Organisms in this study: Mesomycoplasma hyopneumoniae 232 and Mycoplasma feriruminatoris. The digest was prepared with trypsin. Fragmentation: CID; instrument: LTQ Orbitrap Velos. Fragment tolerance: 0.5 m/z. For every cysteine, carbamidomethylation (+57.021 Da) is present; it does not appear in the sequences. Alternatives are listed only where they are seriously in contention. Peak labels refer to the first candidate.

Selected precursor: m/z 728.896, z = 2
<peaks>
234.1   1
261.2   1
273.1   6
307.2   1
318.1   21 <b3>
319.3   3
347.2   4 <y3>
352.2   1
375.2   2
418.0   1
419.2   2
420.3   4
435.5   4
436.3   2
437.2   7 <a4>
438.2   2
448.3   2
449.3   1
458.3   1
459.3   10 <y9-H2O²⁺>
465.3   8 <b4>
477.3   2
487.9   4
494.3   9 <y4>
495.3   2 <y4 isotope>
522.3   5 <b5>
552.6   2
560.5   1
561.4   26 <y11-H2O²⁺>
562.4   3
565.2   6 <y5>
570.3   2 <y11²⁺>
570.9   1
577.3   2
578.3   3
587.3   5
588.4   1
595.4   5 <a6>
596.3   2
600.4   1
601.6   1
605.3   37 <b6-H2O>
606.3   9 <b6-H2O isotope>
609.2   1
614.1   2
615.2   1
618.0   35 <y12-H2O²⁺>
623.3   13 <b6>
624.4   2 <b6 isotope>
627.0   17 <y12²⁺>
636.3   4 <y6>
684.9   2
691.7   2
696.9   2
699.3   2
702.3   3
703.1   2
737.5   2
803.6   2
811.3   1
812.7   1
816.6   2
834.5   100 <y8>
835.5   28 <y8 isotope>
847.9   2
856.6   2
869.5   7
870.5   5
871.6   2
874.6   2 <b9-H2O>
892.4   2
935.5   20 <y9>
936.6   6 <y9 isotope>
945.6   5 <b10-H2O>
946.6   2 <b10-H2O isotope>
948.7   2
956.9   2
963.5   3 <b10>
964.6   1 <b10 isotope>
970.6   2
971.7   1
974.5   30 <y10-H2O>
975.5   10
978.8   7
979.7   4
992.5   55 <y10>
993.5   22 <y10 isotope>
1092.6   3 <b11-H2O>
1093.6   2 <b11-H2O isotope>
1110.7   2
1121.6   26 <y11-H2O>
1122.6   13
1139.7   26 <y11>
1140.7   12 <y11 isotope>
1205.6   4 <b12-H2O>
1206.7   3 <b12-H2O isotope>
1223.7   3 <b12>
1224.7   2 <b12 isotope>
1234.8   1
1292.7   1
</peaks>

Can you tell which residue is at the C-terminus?
Lysine, written K.

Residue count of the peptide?
The peptide is 14 residues long.

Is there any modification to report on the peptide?
No modification to report.

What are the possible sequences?
1. GFLFGTPTAAFLSK | 0.99

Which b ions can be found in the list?
b3, b4, b5, b6, b10 and b12.